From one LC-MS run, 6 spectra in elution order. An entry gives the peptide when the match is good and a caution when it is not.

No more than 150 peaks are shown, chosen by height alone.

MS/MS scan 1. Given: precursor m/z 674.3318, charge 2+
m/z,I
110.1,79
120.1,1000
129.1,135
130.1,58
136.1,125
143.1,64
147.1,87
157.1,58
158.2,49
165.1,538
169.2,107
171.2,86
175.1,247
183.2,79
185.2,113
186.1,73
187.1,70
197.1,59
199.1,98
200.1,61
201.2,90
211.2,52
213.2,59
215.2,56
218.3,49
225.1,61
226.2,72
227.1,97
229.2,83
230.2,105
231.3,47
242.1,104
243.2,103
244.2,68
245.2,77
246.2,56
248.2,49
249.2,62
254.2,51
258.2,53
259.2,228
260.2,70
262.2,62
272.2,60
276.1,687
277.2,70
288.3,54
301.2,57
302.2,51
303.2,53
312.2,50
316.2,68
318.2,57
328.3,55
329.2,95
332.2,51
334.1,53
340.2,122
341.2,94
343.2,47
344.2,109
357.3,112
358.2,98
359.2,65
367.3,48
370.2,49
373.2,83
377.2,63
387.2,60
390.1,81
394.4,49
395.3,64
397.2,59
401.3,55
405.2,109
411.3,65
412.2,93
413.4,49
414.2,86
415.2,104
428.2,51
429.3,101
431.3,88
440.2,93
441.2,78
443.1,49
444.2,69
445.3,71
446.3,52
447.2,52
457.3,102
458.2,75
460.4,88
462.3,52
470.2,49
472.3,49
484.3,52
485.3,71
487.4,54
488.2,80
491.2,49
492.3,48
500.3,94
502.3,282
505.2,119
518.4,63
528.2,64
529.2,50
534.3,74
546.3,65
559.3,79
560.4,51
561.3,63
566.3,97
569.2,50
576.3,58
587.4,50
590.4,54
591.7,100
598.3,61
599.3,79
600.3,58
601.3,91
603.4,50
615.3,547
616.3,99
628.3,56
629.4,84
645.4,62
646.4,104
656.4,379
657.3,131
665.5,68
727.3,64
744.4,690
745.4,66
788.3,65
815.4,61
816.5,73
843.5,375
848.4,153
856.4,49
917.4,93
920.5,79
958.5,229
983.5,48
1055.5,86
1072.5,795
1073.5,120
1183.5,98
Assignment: unknown

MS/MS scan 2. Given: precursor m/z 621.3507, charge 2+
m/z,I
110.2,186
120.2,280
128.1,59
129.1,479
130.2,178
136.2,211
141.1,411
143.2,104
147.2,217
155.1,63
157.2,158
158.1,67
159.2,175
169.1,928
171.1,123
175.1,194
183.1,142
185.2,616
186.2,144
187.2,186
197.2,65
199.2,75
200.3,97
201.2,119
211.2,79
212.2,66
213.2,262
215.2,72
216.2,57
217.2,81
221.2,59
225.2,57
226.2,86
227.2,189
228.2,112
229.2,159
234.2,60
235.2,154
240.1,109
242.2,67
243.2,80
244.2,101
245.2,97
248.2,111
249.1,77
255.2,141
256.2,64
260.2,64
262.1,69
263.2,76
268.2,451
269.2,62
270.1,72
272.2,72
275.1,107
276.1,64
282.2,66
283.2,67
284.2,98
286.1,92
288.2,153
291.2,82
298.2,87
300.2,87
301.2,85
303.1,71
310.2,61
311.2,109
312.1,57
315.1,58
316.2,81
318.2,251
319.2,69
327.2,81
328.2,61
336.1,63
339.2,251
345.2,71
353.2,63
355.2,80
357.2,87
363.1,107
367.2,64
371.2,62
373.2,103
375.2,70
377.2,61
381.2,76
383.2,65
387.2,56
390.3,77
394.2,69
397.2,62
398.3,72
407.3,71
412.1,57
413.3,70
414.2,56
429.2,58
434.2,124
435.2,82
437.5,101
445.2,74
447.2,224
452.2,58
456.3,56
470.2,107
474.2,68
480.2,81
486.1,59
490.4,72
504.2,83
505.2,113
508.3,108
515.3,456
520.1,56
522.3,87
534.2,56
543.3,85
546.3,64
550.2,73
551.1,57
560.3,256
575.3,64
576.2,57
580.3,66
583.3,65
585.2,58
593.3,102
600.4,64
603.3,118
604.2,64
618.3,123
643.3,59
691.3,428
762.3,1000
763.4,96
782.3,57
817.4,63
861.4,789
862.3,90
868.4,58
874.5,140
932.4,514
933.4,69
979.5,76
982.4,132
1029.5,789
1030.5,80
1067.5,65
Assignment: VLPAVAMLEE[Methyl]R, 90%
PTMs: methylation on E10
Formula: C55H96N14O16S
Theoretical neutral mass: 1240.6849 Da
Ion assignments: 175.1 y(1)+, 185.2 a(2)+, 213.2 b(2)+, 282.2 a(3)+, 300.2 y(2)-H2O+, 310.2 b(3)+, 318.2 y(2)+, 353.2 a(4)+, 363.1 b(4)-H2O+, 381.2 b(4)+, 429.2 y(3)-H2O+, 447.2 y(3)+, 480.2 b(5)+, 515.3 y(9)++, 560.3 y(4)+, 691.3 y(5)+, 762.3 y(6)+, 763.4 y(6)+ isotope, 861.4 y(7)+, 862.3 y(7)+ isotope, 932.4 y(8)+, 933.4 y(8)+ isotope, 1029.5 y(9)+, 1030.5 y(9)+ isotope, 1067.5 b(10)+

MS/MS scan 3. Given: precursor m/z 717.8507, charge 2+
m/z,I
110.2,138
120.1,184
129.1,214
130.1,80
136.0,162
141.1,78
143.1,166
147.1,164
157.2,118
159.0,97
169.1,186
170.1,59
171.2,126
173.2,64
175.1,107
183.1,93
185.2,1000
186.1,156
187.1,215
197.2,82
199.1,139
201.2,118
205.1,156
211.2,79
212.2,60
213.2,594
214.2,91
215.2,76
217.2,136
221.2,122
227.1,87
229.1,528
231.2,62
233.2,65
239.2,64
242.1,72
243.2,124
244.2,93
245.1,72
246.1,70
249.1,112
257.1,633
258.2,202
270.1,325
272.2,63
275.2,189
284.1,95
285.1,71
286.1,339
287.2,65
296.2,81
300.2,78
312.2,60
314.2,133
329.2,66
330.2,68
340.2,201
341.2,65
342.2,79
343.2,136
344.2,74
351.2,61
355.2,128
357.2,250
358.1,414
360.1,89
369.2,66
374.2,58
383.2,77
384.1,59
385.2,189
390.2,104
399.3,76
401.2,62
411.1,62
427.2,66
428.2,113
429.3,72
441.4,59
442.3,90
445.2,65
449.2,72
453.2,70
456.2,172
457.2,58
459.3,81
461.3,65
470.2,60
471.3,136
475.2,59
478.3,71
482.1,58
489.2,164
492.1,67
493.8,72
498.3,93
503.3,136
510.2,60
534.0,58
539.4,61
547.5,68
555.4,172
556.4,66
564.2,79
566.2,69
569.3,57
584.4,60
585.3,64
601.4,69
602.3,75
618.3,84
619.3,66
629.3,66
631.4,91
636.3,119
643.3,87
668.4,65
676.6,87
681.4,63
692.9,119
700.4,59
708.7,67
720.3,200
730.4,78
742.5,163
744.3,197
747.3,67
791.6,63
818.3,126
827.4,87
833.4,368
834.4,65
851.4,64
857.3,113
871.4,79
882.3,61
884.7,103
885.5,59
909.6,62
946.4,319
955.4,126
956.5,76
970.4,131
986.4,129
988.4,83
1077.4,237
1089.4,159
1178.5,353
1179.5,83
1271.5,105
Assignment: [Delta:H(2)C(2)]-TETMILRDPFDA, 85%
PTMs: an acetaldehyde adduct on the N-terminus
Theoretical neutral mass: 1433.6861 Da
Ion assignments: 120.1 immonium F, 205.1 y(2)+, 229.1 a(2)+, 257.1 b(2)+, 330.2 a(3)+, 340.2 b(3)-H2O+, 358.1 b(3)+, 449.2 y(4)+, 471.3 b(4)-H2O+, 489.2 b(4)+, 564.2 y(5)+, 602.3 b(5)+, 720.3 y(6)+, 833.4 y(7)+, 834.4 y(7)+ isotope, 871.4 b(7)+, 946.4 y(8)+, 986.4 b(8)+, 1077.4 y(9)+, 1178.5 y(10)+, 1179.5 y(10)+ isotope

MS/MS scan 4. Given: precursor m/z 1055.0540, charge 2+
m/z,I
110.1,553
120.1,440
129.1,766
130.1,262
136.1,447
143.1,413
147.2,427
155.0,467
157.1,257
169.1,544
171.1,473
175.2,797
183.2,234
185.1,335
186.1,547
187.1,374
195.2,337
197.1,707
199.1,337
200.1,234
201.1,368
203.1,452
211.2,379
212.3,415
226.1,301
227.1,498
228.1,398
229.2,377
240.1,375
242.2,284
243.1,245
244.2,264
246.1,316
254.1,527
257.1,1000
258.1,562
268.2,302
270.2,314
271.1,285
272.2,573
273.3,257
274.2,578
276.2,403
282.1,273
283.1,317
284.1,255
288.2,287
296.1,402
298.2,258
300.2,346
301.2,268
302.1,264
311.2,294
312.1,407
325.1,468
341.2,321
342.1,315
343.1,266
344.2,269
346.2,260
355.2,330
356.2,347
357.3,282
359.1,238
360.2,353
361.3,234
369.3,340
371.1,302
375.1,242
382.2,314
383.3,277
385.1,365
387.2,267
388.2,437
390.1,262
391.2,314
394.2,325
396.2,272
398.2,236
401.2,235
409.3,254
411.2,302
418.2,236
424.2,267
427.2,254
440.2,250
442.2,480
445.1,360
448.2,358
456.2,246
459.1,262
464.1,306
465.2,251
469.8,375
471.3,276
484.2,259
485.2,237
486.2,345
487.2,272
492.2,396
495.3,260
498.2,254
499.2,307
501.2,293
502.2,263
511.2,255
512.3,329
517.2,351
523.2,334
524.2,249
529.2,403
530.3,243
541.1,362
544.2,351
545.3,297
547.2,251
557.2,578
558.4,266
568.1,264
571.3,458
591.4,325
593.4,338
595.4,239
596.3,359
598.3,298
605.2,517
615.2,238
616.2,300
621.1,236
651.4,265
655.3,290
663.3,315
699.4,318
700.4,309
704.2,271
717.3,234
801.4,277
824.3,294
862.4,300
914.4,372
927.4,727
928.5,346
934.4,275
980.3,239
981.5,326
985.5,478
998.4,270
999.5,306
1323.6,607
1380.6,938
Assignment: GQAMVEIGPGLAALTEPVGE[Methyl]R, 70%; else GQAMVEIGPGLAALTE[Methyl]PVGER, 20%
The fragments leave the site open.
Ion assignments, assuming the first: 157.1 y(1)-H2O+, 169.1 b(2)-NH3+, 175.2 y(1)+, 186.1 b(2)+, 240.1 b(3)-NH3+, 257.1 b(3)+, 371.1 b(4)-NH3+, 375.1 y(3)+, 388.2 b(4)+, 456.2 y(4)-H2O+, 487.2 b(5)+, 571.3 y(5)+, 598.3 b(6)-H2O+, 616.2 b(6)+, 700.4 y(6)+, 801.4 y(7)+, 914.4 y(8)+, 985.5 y(9)+, 1323.6 y(13)+, 1380.6 y(14)+

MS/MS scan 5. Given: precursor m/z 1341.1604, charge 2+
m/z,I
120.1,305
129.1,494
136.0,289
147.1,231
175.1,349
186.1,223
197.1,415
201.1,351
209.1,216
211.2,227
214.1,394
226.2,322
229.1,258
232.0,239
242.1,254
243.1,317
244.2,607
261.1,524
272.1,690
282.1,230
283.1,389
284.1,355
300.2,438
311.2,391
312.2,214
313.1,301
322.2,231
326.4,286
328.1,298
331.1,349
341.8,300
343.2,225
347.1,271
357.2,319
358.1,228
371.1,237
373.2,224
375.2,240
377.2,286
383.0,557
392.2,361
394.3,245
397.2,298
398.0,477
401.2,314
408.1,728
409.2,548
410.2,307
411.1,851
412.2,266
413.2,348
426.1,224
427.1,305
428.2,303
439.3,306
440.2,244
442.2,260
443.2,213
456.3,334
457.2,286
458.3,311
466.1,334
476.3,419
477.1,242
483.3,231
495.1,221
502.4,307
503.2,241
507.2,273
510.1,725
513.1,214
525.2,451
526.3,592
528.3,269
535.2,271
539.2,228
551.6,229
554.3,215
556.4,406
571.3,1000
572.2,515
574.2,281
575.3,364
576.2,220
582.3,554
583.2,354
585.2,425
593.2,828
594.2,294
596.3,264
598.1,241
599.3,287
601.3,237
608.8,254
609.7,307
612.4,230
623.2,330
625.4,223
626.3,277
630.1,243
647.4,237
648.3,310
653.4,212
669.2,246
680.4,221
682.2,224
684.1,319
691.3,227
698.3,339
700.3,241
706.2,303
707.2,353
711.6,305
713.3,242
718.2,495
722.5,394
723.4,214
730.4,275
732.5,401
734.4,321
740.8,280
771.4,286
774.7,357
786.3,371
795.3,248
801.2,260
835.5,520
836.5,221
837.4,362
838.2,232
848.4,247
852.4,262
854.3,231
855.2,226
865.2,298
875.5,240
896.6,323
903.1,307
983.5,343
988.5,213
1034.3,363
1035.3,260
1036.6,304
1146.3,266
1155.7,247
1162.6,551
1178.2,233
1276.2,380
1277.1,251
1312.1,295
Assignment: QLNGADGSADLAKYIQAGATYYFNK with an M+2 precursor, 80%; else QLN[Deamidated]GADGSADLAKYIQAGATYYFNK with an M+1 precursor, 5%
The 1 Da shift has two readings: isotope or deamidation.
Ion assignments, assuming the first: 120.1 immonium F, 129.1 y(1)-H2O+, 136.0 immonium Y, 147.1 y(1)+, 214.1 a(2)+, 242.1 b(2)+, 243.1 y(2)-H2O+, 261.1 y(2)+, 328.1 a(3)+, 408.1 y(3)+, 413.2 b(4)+, 571.3 y(4)+, 599.3 b(6)+, 734.4 y(5)+, 835.5 y(6)+, 836.5 y(6)+ isotope, 1034.3 y(9)+, 1035.3 y(9)+ isotope, 1162.6 y(10)+ or y(22)++, 1276.2 y(24)++

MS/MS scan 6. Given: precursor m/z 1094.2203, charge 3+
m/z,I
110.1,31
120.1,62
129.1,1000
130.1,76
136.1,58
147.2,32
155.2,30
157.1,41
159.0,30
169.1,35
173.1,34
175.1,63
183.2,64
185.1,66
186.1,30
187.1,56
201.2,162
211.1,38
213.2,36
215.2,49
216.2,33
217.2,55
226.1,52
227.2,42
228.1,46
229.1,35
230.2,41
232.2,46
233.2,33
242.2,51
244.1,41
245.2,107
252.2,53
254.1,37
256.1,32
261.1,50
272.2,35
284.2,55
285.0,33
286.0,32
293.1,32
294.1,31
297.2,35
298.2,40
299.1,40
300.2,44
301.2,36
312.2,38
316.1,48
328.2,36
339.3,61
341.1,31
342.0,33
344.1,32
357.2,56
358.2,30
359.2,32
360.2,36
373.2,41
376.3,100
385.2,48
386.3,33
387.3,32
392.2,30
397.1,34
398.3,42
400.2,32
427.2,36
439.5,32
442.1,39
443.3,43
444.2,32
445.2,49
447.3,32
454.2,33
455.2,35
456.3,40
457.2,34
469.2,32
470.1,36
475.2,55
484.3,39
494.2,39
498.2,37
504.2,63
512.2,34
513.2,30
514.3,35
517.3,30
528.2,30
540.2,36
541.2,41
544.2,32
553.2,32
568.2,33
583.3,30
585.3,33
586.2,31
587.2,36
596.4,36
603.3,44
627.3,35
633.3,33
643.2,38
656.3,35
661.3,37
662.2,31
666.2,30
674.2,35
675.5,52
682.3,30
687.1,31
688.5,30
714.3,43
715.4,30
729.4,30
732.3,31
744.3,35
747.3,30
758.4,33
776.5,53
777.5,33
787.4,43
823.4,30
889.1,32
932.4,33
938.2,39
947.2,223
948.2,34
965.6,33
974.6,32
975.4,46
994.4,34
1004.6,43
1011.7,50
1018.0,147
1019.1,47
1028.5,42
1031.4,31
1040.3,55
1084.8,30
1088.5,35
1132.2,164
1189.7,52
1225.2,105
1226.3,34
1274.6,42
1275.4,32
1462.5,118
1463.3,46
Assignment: DIKPFMVADALADFSREEHLMALNYVAGR with an M+1 precursor, 99%
PTMs: none
Formula: C146H227N39O43S2
Theoretical neutral mass: 3278.6216 Da
Ion assignments: 110.1 immonium H, 120.1 immonium F, 129.1 y(4)-H2O+++ or y(4)-NH3+++, 136.1 immonium Y, 175.1 y(1)+, 201.2 a(2)+, 232.2 y(2)+, 357.2 b(3)+, 454.2 b(4)+, 732.3 b(6)+, 947.2 y(16)++, 1018.0 y(27)+++, 1088.5 b(10)+, 1132.2 y(20)++, 1225.2 y(22)++, 1462.5 y(26)++

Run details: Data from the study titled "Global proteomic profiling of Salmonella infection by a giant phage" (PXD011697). Organism: Salmonella phage SPN3US. The study asks whether mass spectrometry can characterise the proteome of the giant Salmonella phage SPN3US during liquid infection of Salmonella Typhimurium. Cultures were infected with phage or mock-infected with buffer and sampled at several time points after infection. Whole-cell proteins were separated by SDS-PAGE and each lane was cut into slices for LC-MS/MS. The proteins were cleaved with trypsin. The spectra were recorded on Orbitrap Fusion Lumos. Fragments were measured at unit resolution, so match them within 0.5 m/z.